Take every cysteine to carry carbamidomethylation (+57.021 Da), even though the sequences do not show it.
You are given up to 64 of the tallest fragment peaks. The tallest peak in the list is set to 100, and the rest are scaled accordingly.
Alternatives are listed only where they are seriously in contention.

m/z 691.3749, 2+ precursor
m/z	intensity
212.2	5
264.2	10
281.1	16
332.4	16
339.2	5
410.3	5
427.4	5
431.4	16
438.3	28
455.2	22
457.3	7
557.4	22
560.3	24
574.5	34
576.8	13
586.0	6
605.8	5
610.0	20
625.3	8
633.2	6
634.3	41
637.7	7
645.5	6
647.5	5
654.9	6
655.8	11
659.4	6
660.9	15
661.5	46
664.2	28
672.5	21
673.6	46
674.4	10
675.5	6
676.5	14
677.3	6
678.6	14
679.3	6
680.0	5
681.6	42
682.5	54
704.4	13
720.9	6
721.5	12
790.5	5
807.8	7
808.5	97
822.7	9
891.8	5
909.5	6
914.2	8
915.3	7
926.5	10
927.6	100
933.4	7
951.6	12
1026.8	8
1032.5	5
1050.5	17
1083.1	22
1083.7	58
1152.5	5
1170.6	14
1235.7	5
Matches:
1. NPSGVLFTEVNAK(+6.02) - 55%
Observed mass: 1380.735 Da
Assigned peaks: 927.6: y8, 1026.8: y9, 1083.7: y10, 1170.6: y11, 586.0: y11++, 634.3: y12++, 212.2: b2, 455.2: b5, 909.5: y8-H2O, 1152.5: y11-H2O, 281.1: b3-H2O, 339.2: b4-NH3, 438.3: b5-NH3, 427.4: a5, 682.5: precursor-H2O++

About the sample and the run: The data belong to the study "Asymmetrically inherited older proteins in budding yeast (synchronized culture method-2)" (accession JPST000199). Sample from Saccharomyces cerevisiae. Conditions of this sample: run type: fraction series; material: mother cells; time: one synchronized cell cycle from virgin G1 cells; fraction: 9. The protein sample was treated with trypsin for digestion. Instrument used: LTQ Orbitrap. Fragments were measured at unit resolution, so match them within 0.5 m/z.